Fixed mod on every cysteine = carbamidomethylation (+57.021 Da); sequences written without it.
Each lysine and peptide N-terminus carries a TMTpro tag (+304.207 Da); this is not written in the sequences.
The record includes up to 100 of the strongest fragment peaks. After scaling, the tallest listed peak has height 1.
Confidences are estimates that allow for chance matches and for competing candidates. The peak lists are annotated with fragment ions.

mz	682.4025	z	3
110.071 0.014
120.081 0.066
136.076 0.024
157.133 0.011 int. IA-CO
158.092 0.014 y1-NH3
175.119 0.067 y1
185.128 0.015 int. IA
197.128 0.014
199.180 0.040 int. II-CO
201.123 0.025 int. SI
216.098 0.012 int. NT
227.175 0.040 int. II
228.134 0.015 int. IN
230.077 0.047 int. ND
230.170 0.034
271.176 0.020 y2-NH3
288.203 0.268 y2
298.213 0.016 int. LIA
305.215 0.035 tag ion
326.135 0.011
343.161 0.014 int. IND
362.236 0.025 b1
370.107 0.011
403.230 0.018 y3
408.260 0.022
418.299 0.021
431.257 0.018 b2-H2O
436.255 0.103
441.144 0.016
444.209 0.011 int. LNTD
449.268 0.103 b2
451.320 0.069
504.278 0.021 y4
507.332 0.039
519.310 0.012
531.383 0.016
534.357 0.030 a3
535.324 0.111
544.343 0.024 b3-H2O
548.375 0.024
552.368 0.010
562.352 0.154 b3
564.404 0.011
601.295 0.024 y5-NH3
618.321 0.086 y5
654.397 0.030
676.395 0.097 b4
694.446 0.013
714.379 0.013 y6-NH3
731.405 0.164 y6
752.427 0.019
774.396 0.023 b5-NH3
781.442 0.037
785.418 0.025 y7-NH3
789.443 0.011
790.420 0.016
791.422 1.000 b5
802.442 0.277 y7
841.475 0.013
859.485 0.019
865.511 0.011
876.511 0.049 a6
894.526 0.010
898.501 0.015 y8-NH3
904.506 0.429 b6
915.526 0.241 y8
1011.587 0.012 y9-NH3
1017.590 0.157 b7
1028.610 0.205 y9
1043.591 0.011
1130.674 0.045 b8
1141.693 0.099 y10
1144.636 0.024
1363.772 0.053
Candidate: GSINDIILIALNTDLR
Match confidence: 99%
Modified residues: only the fixed ones
Molecular formula: C84[13C]7H158N22[15N]2O28
Intensity explained: 82%
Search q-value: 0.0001
Protein's organism: Mus musculus
Precursor neutral mass: 2044.186 Da
Residues whose order the peaks leave open: none

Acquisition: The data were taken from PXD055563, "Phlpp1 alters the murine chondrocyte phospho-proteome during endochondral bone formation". Sample organism: Mus musculus. Sample conditions: material: chondrocytes; extract: total protein (unenriched); fraction: 07. Proteins were digested with trypsin. The data come from Orbitrap Fusion Lumos.